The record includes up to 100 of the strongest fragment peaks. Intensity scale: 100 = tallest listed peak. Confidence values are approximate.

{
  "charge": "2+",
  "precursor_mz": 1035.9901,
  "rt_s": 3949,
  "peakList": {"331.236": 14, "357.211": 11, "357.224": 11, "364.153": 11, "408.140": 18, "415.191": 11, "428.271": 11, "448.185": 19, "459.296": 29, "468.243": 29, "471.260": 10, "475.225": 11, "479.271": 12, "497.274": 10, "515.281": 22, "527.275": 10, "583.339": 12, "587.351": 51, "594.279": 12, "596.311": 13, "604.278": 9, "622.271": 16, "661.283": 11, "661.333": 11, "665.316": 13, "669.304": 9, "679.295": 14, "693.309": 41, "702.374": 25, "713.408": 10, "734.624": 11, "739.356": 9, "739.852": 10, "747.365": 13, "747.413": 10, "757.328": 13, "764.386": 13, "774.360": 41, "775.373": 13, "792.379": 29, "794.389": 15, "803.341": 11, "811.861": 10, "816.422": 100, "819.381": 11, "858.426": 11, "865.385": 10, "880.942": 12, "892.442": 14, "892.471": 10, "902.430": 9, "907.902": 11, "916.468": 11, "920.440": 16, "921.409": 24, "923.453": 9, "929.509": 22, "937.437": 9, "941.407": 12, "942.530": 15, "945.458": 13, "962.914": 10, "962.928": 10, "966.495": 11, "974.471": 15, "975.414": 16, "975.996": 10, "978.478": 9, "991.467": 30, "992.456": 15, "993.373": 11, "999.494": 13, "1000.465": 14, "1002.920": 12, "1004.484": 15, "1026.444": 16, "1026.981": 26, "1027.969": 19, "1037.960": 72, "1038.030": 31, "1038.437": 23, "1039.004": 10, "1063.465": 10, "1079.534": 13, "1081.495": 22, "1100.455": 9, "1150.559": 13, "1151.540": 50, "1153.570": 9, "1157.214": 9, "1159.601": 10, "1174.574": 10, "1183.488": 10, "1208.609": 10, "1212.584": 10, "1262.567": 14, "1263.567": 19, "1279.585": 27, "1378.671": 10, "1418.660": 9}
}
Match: LTYDEAVQAC[+47.9847]LNDGAQIAK 90%
Modifications: trioxidation on C10 | Monoisotopic mass: 2069.9575 Da | Explained intensity: 40% | Backbone bonds with an ion: 11 of 18 | From protein: Hyaluronan and proteoglycan link protein 1 (HAPLN1, P10915) | Location: 270-288 | Species: Homo sapiens | Precursor neutral mass: 2069.966 Da | Order taken from the database: L1-E5, G14-A15, I17-K19
Fragment matches: y8 at 816.422, y6 at 587.351, y11 at 1151.540, b7-H2O at 774.360, b6 at 693.309, b9 at 991.467, y4 at 459.296, b7 at 792.379, y12 at 1279.585, parent-H2O(2+) at 1026.981, y7 at 702.374, y9 at 929.509, y12-NH3 M+1 at 1263.567, internal YDE at 408.140, b5 at 622.271, b8 at 920.440, y12-NH3 at 1262.567, a8 at 892.442, y3 at 331.236, a6 at 665.316, a7 at 764.386, a5 at 594.279, b4-H2O at 475.225, y13 at 1378.671, y10-NH3 at 1063.465, b8-H2O at 902.430

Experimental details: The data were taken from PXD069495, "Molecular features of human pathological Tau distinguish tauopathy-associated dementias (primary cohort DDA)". The analysed material came from Homo sapiens. Sample conditions: material: cerebral cortex; clinical group: Alzheimer disease; extract: sarkosyl-insoluble fraction. Enzyme used for proteolysis: trypsin. Instrument = timsTOF Pro.